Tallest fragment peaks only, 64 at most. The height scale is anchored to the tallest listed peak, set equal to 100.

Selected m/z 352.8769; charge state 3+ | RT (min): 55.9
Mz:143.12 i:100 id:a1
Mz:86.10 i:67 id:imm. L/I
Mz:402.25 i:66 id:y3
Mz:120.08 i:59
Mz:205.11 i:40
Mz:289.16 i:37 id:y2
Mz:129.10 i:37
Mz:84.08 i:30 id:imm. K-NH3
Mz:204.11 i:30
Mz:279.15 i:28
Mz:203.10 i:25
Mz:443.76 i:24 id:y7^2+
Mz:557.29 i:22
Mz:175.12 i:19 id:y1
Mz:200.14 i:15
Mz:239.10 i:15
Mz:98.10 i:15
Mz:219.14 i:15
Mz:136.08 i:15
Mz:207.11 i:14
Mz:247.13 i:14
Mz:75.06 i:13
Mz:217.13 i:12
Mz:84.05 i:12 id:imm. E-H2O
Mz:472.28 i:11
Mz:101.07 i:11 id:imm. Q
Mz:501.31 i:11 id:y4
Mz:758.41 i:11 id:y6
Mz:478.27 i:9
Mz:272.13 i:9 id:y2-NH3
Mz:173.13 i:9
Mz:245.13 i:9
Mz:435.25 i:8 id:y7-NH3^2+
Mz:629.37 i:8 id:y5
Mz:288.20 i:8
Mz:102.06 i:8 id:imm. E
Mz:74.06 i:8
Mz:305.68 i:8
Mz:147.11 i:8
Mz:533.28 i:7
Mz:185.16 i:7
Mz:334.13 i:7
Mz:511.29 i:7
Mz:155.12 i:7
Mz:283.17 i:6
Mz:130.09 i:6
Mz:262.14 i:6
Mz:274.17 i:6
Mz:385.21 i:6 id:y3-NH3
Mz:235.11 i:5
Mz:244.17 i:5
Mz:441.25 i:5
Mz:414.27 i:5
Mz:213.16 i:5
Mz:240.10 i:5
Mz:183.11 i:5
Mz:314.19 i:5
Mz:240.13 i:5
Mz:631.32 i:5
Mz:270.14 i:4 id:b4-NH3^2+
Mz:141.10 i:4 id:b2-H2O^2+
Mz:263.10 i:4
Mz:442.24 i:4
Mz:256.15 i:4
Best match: [Carbamidomethyl]-IKEQVLNR, leaning, 70%
Observed mass: 1055.609 Da

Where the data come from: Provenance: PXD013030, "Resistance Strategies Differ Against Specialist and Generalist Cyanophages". Sample conditions: organism: Synechococcus; treatment: cyanophage infection. Peptides were generated by digestion with trypsin. Instrument: Q Exactive; fragmentation: HCD.